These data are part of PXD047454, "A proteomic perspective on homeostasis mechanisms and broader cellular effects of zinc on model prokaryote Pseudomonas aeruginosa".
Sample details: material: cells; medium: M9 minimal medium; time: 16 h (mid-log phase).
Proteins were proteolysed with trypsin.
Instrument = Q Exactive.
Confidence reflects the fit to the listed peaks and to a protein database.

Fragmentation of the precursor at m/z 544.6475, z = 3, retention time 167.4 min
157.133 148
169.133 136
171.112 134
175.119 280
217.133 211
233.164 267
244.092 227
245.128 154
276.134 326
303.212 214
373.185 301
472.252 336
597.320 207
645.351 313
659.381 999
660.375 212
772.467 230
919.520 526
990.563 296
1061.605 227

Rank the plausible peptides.
VPFQVAAFLLNEKR (0.99)

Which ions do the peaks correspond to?
169.13 a2, 171.11 internal VA, 175.12 y1, 217.13 internal PF-CO, 244.09 internal NE, 245.13 internal PF, 276.13 internal FQ, 303.21 y2, 373.19 internal PFQ, 472.25 b4, 659.38 y5, 772.47 y6, 919.52 y7, 990.56 y8, 1061.61 y9

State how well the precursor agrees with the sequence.
The theoretical m/z is 544.6471, which gives an error of +0.7 ppm.

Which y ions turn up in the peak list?
y1, y2, y5, y6, y7, y8 and y9.

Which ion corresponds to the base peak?
Peak at m/z 659.381, assigned y5: the last 5 residues (LNEKR), charge 1+.